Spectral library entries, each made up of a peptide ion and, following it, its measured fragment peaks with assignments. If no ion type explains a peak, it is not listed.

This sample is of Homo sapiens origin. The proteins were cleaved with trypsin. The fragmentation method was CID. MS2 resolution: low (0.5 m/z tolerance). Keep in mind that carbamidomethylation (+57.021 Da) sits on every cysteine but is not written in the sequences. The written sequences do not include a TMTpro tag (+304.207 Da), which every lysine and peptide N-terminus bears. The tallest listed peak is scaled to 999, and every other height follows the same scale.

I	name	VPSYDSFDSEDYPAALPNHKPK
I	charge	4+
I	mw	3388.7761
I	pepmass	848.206
404.39:519 "b1"
451.45:118 "y1"
548.49:406 "y2"
615.65:345 "y11^3"
654.01:136 "y12^3"
665.12:999 "y6^2"
696.96:132 "y13^3"
721.74:154 "y7^2"
725.93:204 "y14^3"
757.20:139 "y8^2"
792.86:229 "y9^2"
813.45:150 "y16^3"
841.38:497 "y10^2"
922.96:205 "y11^2"
948.64:458 "b20^3"
953.68:162 "b6"
980.15:227 "y12^2"
980.79:251 "y3"
1088.48:258 "y14^2"
1100.83:144 "y4-17 or b7"
//
Confidence: 0.99

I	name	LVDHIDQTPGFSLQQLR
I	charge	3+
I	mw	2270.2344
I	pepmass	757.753
385.34:284 "b4^2"
441.87:192 "b5^2"
499.35:383 "b6^2"
523.39:122 "y9^2"
563.35:395 "b7^2"
604.98:696 "b8-18^2"
613.93:557 "b8^2"
632.56:208 "b3"
653.68:41 "b9-18^2"
657.60:48 "y5"
691.14:58 "b10^2"
744.55:60 "y6"
769.69:125 "b4"
882.67:61 "b5"
891.71:49 "y7"
928.83:49 "b14^2"
948.73:74 "y8"
997.80:42 "b6"
1045.79:999 "y9"
1046.81:235 "y9 iso1"
1049.38:70 "b16^2"
1146.89:137 "y10"
1274.98:58 "y11"
1389.97:117 "y12"
//
Confidence: 0.99

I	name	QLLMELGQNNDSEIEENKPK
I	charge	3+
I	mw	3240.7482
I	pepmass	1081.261
546.43:157 "b2"
548.42:529 "y2"
659.53:240 "b3"
790.61:199 "b4"
841.68:278 "y9^2"
899.09:179 "y10^2"
919.64:325 "b5"
945.45:136 "b14^2"
1013.20:144 "y12^2"
1032.74:335 "b6"
1105.79:219 "y14^2"
1162.33:279 "y15^2"
1217.90:231 "b8 or y16-18^2"
1226.85:153 "y16^2"
1347.94:999 "b18^2"
1405.54:153 "y19^2"
//
Confidence: 0.99

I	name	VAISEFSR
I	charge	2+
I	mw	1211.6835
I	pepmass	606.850
376.41:156 "a1"
404.39:506 "b1"
409.32:537 "y3"
475.47:253 "b2"
588.67:296 "b3"
598.06:999 "p-18^2"
625.55:150 "y5"
675.54:170 "b4"
738.59:156 "y6"
804.68:538 "b5"
809.58:632 "y7"
951.81:282 "b6"
1038.71:205 "b7"
//
Confidence: 0.99